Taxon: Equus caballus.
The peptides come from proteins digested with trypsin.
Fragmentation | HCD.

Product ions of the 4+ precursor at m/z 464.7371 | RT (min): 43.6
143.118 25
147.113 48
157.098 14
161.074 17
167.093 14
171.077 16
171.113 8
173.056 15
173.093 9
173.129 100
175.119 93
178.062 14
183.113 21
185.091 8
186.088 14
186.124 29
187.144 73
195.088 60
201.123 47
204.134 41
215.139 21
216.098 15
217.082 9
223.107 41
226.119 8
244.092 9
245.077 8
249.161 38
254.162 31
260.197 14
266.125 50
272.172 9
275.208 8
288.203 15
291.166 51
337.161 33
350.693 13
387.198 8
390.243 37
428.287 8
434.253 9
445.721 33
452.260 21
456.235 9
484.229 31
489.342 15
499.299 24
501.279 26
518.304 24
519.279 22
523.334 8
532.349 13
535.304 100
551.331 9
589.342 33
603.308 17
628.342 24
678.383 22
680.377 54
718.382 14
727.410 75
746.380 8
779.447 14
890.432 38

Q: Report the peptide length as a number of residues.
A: 18 residues in total.

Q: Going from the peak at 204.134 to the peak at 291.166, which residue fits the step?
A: They sit 87.032 apart, and that matches serine (S) (residue mass 87.032).

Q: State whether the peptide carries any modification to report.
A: Negative.

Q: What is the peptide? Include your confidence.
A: GHAAFTSDPRPTVEVSGK, probability 99%

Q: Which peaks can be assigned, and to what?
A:
y1	147.11
a2	167.09
y2-H2O	186.12
b2	195.09
y2	204.13
b3	266.13
y3	291.17
b4	337.16
PRPT internal	452.26
a5	456.24
b5	484.23
y5	519.28
y10++	535.30
PRPTV internal	551.33
PRPTVE internal	680.38

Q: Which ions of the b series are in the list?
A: b2, b3, b4 and b5.